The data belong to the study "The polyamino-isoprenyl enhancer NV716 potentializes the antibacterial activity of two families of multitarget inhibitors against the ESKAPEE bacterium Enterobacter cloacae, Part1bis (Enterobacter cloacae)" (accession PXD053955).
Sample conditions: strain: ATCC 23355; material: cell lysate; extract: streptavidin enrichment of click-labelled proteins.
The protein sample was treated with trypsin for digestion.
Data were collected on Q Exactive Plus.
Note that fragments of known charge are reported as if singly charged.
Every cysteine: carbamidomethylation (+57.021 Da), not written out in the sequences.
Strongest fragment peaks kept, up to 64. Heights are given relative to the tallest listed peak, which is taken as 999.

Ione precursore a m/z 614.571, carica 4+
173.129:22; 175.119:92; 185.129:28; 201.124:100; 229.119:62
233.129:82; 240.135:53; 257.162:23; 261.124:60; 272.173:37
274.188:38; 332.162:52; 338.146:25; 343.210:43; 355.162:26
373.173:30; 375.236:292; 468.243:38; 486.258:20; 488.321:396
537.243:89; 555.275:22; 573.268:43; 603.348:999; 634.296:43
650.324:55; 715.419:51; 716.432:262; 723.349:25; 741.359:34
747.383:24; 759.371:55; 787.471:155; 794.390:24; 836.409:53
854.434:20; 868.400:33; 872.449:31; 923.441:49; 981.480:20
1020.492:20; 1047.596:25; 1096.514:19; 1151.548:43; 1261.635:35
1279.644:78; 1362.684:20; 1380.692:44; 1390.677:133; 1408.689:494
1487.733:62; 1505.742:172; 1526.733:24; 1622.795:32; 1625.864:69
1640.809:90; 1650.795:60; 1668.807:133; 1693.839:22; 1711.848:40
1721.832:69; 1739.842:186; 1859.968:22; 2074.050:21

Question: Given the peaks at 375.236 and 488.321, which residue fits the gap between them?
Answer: Subtraction gives 113.085, which matches the residue mass of leucine or isoleucine (L/I) (113.084).

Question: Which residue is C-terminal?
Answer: It is arginine (R).

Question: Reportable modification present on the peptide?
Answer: No modifications to list.

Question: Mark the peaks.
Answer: 173.129 int. LS-CO; 175.119 y1+; 185.129 int. IA; 201.124 int. LS; 229.119 int. DL; 233.129 int. PY-CO; 240.135 b2-H2O+; 257.162 y2-NH3+; 261.124 int. PY; 274.188 y2+; 332.162 int. PYA; 338.146 int. HAE; 355.162 b3-H2O+; 373.173 b3+; 375.236 y3+; 468.243 b4-H2O+; 486.258 b4+; 488.321 y4+; 555.275 b5-H2O+; 603.348 y5+; 716.432 y6+; 741.359 b6-H2O+; 759.371 b6+; 787.471 y7+; 872.449 b7+; 1047.596 y9+; 1261.635 b11-H2O+; 1279.644 b11+; 1380.692 a12+; 1390.677 b12-H2O+; 1408.689 b12+; 1487.733 b13-H2O+; 1505.742 b13+; 1640.809 a14+; 1650.795 b14-H2O+; 1668.807 b14+; 1711.848 a15+; 1721.832 b15-H2O+; 1739.842 b15+

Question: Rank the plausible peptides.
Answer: {"EKDLSWIAQHAEPYAIDITVR": "firm"}

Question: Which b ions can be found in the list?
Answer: b3, b4, b6, b7, b11, b12, b13, b14 and b15.